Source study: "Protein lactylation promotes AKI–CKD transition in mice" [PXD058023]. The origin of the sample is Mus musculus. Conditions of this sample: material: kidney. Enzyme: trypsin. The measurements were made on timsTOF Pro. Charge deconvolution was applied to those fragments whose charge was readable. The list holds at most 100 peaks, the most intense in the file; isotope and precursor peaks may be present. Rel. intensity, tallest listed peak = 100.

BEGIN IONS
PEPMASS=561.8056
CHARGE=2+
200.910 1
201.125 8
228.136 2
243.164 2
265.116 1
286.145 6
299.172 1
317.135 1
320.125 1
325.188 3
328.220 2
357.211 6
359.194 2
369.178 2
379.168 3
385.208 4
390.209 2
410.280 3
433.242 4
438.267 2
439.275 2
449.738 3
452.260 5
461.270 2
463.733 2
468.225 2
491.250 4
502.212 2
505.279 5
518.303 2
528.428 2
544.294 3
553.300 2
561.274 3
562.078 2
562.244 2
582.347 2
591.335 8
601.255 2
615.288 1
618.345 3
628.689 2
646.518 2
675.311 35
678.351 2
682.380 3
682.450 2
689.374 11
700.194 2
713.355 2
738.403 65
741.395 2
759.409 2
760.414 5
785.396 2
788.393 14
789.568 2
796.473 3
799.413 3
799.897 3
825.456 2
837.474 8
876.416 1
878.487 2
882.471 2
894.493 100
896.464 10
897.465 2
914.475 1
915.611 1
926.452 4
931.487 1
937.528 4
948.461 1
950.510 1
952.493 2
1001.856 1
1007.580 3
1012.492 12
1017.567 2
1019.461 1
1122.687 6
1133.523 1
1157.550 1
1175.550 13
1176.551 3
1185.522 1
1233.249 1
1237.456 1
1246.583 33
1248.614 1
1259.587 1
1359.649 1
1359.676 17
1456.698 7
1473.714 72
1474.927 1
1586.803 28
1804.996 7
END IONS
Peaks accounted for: 894.493 (y7) | 738.403 (y5) | 591.335 (y4) | 201.125 (a2) | 837.474 (y6) | 357.211 (a4) | 491.250 (internal-FK[hydroxyisobutyryl]E) | 385.208 (b4) | 1007.580 (y8) | 359.194 (y3-H2O)
Call: DIGVFK[hydroxyisobutyryl]ETK [medium]; alternatively DIGVFKETK[hydroxyisobutyryl] [very low]
Positional isomers that this scan does not fully resolve.
Protein: Glycerol-3-phosphate acyltransferase 1, mitochondrial (Gpam, Q61586) | Organism: Mus musculus | Neutral mass: 1121.597 Da